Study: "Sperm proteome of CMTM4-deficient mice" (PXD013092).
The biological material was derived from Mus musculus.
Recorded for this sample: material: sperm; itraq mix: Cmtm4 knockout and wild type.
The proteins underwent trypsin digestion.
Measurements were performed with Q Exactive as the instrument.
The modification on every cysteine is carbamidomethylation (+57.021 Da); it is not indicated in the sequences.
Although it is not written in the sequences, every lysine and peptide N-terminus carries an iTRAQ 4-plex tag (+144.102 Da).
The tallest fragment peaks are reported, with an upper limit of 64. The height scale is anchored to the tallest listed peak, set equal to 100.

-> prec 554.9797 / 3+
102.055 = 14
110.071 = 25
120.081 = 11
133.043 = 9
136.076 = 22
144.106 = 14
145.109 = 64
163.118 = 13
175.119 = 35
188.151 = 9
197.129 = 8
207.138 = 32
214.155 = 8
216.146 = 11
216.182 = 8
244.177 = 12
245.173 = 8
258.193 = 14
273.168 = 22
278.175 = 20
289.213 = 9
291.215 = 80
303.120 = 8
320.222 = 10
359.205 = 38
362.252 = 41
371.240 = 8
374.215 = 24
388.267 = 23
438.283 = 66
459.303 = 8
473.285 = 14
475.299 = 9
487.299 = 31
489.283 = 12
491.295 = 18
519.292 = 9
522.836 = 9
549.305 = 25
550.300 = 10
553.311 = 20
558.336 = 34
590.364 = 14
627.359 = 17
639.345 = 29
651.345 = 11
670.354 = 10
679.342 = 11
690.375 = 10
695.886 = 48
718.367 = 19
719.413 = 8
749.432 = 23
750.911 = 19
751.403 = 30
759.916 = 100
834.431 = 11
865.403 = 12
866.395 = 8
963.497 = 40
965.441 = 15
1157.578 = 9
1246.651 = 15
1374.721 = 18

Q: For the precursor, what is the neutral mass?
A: By the relation M = (m/z − 1.00728) × 3, M is 1661.917 Da.

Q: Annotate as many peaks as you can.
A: [(102.055, "E immonium"), (145.109, "tag ion"), (245.173, "a1"), (273.168, "b1"), (291.215, "y1"), (362.252, "y2"), (473.285, "b3"), (491.295, "y3"), (549.305, "precursor-NH3+++"), (590.364, "y4"), (639.345, "y10++"), (651.345, "b10++"), (695.886, "y11++"), (719.413, "y5"), (834.431, "y6")]

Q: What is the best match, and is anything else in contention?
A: QISSLRDEVEAK
Reliability: 0.99

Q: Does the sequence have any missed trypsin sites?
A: missed=1; after R6.

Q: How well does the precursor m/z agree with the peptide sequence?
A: Compared with the calculated m/z (554.9803), the error amounts to -1.1 ppm.

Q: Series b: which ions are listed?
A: b1, b3 and b10.

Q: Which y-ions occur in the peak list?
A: y1, y2, y3, y4, y5, y6, y10 and y11.